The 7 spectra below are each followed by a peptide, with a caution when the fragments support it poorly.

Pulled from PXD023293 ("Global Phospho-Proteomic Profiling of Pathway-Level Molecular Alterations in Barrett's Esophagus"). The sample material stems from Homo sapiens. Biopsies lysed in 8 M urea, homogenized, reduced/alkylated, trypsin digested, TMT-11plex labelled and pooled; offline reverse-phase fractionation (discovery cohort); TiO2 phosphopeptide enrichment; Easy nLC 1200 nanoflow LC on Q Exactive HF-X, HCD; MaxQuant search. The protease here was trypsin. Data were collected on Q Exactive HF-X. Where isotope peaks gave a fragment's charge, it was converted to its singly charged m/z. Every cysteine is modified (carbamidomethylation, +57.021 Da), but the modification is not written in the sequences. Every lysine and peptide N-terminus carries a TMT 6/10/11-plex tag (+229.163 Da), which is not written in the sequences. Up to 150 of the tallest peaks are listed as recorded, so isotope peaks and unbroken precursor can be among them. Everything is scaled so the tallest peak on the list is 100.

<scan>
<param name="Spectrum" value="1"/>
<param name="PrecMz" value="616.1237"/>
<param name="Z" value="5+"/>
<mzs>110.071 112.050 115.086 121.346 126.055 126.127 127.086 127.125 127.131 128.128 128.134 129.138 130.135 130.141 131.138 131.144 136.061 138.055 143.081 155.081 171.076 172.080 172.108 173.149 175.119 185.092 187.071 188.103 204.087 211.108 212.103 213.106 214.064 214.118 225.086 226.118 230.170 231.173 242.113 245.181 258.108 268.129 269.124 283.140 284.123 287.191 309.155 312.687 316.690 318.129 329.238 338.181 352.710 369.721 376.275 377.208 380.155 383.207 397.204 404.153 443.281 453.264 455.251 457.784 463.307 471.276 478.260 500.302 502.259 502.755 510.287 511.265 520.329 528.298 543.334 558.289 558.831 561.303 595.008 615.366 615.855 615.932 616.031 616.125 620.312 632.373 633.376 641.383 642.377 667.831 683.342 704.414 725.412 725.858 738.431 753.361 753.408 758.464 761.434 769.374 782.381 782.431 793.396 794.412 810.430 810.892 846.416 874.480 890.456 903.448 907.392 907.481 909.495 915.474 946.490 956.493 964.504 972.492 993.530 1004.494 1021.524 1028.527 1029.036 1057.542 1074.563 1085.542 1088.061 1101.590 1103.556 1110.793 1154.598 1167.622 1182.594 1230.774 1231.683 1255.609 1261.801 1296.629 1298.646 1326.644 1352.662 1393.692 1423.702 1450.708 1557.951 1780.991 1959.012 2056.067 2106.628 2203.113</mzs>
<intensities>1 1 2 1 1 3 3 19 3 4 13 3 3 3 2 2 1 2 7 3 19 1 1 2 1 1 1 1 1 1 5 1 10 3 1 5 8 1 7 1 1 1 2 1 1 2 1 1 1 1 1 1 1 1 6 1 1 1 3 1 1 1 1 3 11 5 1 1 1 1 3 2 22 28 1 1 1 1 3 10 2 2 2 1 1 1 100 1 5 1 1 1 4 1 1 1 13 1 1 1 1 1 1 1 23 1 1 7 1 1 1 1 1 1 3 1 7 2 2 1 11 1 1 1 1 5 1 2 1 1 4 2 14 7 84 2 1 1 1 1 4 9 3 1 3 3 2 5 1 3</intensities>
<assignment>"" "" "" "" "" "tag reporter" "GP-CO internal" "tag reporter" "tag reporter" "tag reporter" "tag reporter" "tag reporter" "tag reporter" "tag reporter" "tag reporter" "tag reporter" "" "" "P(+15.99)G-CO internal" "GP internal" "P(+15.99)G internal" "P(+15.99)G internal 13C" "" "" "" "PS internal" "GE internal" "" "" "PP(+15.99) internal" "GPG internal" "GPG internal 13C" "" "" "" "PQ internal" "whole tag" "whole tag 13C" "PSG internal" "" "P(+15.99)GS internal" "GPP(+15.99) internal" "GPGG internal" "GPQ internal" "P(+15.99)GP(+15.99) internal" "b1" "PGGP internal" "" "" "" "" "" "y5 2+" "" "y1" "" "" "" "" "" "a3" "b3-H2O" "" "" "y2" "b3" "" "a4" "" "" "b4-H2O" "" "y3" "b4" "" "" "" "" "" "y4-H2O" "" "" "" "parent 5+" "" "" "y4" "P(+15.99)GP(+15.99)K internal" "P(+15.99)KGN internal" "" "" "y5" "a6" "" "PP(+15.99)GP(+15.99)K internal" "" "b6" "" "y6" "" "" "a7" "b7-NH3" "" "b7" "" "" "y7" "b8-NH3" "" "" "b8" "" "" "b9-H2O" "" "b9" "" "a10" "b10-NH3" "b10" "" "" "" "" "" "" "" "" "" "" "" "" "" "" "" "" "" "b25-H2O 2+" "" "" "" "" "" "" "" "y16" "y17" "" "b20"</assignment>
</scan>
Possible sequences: {"GPSGPQGPGGPP(+15.99)GP(+15.99)KGNSGEP(+15.99)GAP(+15.99)GSK": 0.55, "GPSGPQGPGGP(+15.99)P(+15.99)GPKGNSGEP(+15.99)GAP(+15.99)GSK": 0.10}

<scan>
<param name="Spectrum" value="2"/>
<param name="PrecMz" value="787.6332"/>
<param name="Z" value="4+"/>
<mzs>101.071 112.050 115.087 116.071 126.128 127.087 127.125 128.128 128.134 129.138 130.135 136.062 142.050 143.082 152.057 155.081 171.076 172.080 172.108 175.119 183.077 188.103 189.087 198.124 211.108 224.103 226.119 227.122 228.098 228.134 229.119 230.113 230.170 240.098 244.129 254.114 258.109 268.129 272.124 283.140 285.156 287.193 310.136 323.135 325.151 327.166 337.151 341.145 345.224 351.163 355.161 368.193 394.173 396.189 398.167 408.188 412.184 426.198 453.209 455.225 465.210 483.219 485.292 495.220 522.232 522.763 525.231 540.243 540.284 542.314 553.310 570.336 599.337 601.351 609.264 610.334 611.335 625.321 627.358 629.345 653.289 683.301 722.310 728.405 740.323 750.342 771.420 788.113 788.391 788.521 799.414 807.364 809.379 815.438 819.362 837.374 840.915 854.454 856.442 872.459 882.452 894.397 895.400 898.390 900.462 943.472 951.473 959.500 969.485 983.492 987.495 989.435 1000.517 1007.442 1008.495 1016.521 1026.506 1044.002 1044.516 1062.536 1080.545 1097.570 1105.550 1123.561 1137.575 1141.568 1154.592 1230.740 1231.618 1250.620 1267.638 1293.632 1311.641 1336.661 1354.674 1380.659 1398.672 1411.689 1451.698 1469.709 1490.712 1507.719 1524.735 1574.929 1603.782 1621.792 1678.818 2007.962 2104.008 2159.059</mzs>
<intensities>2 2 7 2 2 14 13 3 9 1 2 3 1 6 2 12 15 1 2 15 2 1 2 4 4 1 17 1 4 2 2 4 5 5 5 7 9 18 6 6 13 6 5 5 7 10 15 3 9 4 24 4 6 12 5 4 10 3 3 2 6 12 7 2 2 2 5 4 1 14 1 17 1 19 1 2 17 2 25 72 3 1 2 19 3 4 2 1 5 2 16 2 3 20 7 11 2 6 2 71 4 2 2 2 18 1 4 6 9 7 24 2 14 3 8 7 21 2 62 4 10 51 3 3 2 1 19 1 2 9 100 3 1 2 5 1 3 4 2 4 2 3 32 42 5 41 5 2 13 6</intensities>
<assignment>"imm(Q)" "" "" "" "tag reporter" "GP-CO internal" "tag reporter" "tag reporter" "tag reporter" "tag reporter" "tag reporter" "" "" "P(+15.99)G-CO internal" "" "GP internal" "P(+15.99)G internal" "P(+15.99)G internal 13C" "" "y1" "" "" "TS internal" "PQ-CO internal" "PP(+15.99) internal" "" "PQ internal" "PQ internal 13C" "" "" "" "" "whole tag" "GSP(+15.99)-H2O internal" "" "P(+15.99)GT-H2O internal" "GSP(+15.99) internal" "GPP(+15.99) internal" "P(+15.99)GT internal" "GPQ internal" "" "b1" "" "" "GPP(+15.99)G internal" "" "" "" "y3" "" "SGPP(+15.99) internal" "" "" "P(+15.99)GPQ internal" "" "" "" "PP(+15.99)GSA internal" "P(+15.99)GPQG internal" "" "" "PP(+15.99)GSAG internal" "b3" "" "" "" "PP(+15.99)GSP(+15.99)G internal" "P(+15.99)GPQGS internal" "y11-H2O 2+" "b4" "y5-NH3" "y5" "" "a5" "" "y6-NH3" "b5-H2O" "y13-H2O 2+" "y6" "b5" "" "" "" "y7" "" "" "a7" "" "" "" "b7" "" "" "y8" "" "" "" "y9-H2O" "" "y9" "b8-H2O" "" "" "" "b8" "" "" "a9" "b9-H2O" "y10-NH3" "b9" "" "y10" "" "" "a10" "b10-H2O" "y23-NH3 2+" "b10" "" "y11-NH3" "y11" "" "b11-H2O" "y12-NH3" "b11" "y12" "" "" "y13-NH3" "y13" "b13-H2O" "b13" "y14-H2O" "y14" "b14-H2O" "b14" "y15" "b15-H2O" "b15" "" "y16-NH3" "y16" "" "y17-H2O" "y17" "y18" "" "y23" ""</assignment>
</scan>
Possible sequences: {"GPTGSP(+15.99)GTSGPP(+15.99)GSAGPP(+15.99)GSP(+15.99)GPQGSTGPQGIR": 0.70}

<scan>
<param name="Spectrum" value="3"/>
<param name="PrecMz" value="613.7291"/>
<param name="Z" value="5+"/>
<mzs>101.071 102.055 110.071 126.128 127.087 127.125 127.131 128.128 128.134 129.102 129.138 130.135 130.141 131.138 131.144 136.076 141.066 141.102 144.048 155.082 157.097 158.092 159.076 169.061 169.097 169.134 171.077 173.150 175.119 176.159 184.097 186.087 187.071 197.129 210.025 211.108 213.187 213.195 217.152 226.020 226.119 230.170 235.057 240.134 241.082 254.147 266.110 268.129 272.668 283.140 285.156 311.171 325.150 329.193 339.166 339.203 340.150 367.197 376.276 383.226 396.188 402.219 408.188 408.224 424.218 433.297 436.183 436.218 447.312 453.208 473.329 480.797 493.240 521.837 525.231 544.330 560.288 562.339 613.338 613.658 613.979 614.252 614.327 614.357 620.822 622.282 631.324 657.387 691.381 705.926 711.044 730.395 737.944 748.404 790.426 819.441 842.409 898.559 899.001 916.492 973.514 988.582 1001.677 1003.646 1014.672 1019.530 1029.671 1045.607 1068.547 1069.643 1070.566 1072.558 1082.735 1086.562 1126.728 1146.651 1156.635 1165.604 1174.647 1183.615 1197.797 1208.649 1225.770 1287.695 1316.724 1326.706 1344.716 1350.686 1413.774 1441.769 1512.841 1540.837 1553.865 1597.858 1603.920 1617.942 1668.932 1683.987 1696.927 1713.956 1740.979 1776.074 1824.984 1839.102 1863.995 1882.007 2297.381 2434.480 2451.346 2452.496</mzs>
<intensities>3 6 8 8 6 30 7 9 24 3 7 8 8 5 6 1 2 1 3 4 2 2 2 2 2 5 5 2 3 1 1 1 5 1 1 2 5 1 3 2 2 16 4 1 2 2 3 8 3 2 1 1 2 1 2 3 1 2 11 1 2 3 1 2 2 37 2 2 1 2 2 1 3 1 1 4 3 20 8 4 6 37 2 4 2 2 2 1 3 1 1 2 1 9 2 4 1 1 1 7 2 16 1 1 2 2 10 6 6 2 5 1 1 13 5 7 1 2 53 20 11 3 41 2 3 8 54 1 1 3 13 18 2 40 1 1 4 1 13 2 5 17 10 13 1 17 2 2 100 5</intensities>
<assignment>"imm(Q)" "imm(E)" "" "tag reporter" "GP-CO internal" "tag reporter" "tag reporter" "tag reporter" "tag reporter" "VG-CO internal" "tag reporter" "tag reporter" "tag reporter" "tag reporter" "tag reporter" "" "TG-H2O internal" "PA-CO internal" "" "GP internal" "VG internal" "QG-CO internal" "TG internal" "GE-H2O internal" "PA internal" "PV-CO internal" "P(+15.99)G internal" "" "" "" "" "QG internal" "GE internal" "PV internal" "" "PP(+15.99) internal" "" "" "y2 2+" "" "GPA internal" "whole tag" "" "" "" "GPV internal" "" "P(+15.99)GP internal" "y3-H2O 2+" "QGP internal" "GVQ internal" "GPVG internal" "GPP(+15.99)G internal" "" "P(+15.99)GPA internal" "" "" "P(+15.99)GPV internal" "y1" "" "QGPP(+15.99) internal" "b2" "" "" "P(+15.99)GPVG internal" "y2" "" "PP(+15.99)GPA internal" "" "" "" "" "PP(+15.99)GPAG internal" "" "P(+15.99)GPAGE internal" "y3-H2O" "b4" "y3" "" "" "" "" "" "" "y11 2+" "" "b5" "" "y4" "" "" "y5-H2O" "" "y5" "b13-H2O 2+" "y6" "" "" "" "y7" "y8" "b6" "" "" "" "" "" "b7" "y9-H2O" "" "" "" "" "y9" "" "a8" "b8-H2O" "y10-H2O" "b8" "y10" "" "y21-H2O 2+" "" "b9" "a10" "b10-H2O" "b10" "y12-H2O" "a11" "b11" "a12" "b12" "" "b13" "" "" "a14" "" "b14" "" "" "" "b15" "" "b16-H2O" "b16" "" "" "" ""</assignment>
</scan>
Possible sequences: {"GDTGAKGEP(+15.99)GPVGVQGPP(+15.99)GPAGEEGK": 0.75}

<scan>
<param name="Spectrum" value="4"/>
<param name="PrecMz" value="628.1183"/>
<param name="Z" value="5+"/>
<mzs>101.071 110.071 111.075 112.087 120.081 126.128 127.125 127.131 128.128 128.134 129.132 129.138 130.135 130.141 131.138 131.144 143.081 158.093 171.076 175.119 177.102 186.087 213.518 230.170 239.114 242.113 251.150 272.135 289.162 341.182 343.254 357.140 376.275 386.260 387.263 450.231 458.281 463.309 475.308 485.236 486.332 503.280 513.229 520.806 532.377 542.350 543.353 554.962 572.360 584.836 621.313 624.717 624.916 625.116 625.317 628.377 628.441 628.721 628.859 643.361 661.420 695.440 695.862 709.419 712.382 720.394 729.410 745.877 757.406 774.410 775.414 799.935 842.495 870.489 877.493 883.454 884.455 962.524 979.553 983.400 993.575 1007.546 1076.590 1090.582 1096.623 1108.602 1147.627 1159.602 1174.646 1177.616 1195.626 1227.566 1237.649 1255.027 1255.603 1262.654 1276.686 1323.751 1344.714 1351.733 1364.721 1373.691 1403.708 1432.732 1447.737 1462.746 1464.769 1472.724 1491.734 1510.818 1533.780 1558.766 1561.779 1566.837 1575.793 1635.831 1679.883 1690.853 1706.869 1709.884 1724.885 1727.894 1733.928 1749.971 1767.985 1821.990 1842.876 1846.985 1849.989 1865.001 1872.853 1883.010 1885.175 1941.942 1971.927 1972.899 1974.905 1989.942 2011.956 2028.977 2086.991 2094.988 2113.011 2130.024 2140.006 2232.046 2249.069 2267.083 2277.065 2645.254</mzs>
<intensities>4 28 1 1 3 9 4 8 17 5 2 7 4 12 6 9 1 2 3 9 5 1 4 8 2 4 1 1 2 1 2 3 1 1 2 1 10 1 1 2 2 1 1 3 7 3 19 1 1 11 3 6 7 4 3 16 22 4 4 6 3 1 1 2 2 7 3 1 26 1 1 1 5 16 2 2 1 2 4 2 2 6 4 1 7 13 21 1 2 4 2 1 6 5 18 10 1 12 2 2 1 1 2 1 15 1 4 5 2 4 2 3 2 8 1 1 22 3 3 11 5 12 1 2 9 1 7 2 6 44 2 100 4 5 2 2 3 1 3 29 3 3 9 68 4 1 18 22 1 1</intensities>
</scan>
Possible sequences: not identified

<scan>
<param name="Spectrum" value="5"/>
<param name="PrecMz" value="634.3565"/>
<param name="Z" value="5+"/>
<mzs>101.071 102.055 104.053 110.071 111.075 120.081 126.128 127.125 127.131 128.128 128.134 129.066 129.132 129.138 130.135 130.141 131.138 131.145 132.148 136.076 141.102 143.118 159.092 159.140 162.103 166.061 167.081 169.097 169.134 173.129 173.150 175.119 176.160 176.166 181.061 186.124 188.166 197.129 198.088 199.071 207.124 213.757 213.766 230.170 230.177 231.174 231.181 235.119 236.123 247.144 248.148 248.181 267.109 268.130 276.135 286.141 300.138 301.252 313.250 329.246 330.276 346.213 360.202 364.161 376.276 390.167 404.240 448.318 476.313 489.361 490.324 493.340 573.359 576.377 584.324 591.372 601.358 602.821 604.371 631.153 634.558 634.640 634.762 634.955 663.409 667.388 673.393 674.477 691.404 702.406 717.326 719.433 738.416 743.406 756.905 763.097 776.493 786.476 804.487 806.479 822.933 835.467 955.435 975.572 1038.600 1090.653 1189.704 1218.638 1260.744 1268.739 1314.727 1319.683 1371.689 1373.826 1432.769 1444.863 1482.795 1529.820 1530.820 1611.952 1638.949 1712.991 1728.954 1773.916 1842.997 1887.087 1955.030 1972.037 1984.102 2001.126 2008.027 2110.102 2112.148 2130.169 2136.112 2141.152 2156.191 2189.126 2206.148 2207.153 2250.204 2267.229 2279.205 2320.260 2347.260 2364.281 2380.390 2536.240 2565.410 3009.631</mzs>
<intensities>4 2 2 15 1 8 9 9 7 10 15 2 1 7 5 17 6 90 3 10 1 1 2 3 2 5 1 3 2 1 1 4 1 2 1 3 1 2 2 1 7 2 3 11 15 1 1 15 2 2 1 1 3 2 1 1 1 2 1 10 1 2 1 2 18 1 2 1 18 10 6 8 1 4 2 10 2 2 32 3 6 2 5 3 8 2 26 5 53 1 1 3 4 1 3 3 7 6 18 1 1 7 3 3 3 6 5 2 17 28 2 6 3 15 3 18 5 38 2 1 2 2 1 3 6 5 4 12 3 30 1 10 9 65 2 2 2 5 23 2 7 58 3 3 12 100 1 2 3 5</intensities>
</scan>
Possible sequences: none found

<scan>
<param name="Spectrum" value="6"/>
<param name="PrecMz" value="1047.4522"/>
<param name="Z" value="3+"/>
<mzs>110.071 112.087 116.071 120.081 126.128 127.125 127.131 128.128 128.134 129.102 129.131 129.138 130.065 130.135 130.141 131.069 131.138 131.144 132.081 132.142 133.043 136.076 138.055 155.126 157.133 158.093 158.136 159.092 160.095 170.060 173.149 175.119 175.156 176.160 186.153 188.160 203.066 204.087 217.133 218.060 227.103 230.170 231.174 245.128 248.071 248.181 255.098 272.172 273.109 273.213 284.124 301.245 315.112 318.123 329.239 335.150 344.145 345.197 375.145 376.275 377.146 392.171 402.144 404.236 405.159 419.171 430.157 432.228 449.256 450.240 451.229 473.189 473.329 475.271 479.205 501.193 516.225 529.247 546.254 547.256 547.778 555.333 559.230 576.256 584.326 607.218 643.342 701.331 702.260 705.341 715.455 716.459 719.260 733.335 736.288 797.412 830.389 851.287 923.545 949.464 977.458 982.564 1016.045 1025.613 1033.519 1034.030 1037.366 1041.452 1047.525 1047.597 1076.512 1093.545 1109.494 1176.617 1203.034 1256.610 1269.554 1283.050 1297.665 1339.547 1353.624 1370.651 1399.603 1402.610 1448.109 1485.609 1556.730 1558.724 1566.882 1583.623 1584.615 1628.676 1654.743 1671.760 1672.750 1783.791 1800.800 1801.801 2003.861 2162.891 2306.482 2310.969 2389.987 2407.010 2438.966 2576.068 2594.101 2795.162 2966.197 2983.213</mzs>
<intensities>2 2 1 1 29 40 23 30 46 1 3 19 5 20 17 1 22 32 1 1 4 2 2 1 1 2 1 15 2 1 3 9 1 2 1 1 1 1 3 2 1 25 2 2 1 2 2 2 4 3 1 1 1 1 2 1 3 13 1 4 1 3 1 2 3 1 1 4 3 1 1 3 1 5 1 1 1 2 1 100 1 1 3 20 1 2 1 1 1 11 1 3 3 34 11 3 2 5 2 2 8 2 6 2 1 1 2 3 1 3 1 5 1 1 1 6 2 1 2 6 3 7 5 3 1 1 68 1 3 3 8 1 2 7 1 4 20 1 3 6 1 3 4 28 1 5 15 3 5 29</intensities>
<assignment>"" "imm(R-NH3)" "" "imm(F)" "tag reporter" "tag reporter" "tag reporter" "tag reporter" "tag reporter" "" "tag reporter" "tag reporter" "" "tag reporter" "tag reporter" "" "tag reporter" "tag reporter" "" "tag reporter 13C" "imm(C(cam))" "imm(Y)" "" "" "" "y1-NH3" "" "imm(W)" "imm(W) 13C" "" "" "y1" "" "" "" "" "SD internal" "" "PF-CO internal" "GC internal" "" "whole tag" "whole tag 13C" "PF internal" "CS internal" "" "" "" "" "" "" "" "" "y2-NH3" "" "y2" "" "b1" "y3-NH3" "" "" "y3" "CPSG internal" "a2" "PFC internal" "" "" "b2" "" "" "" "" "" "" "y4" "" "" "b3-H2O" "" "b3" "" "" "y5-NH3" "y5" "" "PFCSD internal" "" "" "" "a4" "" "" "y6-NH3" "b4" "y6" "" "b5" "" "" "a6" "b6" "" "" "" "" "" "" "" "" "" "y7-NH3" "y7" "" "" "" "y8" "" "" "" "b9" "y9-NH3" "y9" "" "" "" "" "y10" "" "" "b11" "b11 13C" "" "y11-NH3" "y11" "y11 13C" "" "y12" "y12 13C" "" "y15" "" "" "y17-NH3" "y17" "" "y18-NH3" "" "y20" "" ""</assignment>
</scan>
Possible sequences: {"DSDWPFCSDEDWNYKCPSGCR with an M+1 precursor": 0.99}
Bonds covered: 18 of 20

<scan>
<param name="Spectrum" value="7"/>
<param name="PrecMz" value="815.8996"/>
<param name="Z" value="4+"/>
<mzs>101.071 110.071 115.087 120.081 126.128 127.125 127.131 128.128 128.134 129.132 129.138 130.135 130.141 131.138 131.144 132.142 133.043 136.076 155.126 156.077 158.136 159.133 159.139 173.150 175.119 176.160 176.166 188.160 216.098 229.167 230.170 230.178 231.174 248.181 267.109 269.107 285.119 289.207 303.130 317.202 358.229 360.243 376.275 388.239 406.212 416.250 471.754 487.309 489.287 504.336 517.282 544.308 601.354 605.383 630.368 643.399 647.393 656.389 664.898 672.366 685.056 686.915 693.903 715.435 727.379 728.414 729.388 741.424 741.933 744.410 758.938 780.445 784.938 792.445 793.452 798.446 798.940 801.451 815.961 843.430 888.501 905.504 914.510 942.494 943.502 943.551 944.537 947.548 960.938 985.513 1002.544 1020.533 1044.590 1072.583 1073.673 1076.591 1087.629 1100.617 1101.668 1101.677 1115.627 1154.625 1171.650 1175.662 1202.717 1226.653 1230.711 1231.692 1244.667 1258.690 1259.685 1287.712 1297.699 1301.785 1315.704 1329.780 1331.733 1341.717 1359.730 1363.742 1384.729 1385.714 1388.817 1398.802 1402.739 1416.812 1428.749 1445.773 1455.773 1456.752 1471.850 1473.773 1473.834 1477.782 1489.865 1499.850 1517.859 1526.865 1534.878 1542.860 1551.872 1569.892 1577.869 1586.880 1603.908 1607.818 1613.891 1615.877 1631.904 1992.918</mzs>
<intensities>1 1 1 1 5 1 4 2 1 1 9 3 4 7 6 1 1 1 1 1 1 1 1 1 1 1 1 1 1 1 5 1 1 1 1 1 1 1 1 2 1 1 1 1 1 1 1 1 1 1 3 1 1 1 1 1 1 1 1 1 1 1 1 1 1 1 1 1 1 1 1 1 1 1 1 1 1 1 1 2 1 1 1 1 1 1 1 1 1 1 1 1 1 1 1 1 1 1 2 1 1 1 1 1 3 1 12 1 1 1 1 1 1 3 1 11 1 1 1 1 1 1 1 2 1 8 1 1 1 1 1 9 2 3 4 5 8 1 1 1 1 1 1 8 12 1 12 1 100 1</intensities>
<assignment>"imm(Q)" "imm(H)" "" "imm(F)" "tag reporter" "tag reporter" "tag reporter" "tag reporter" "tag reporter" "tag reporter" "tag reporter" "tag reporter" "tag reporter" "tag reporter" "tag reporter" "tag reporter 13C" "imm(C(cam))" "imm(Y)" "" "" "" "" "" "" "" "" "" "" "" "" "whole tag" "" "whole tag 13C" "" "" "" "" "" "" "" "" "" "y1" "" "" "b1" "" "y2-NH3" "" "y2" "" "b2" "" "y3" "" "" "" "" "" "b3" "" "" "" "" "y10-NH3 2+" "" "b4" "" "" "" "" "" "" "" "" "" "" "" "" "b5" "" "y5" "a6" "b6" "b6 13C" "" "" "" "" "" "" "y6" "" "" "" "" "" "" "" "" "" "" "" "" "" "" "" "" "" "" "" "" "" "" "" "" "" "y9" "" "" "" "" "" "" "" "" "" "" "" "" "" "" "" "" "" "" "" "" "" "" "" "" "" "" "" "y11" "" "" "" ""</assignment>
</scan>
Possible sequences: {"WQQGNVFSCSVMHEALHN(+0.98)HYTQK": 0.30, "WQQGNVFSCSVMHEALHNHYTQ(+0.98)K": 0.05, "WQQGNVFSCSVMHEALHNHYTQK with an M+1 precursor": 0.05}